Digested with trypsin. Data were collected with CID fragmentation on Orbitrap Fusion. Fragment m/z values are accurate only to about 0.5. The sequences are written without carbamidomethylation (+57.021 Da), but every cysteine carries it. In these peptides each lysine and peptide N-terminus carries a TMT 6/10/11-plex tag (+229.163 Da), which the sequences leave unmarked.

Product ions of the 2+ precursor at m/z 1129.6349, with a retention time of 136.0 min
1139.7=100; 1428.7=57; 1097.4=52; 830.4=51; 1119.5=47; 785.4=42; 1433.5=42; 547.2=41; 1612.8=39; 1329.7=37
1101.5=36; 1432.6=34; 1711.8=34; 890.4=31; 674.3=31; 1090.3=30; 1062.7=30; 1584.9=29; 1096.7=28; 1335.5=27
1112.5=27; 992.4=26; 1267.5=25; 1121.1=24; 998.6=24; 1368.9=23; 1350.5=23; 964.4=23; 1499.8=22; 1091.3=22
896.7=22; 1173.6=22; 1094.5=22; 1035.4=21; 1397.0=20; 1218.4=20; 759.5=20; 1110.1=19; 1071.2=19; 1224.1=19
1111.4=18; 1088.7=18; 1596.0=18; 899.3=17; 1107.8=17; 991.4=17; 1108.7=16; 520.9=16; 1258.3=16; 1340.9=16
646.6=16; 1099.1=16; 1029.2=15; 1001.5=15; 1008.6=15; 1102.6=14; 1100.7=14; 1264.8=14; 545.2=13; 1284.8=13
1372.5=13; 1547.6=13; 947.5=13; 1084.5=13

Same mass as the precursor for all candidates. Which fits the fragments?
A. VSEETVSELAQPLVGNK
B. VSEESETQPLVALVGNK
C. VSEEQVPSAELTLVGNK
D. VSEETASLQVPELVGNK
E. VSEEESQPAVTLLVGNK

Final answer: B, VSEESETQPLVALVGNK. Series b and y, matched ions: 10 for A, 18 for B, 12 for C, 10 for D and 11 for E.

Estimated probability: 99%
Peak identities: {"547.2": "y3 +GNK", "759.5": "y5 +LV", "830.4": "y6 +A", "1139.7": "y9 +PLV", "1368.9": "y11 +TQ", "1584.9": "y13 +SE", "545.2": "b3 +VSE", "674.3": "b4 +E", "890.4": "b6 +SE", "991.4": "b7 +T", "1119.5": "b8 +Q", "1329.7": "b10 +PL", "1428.7": "b11 +V", "1499.8": "b12 +A", "1612.8": "b13 +L", "1711.8": "b14 +V", "1101.5": "b8-H2O", "1102.6": "b8-H2O 13C"}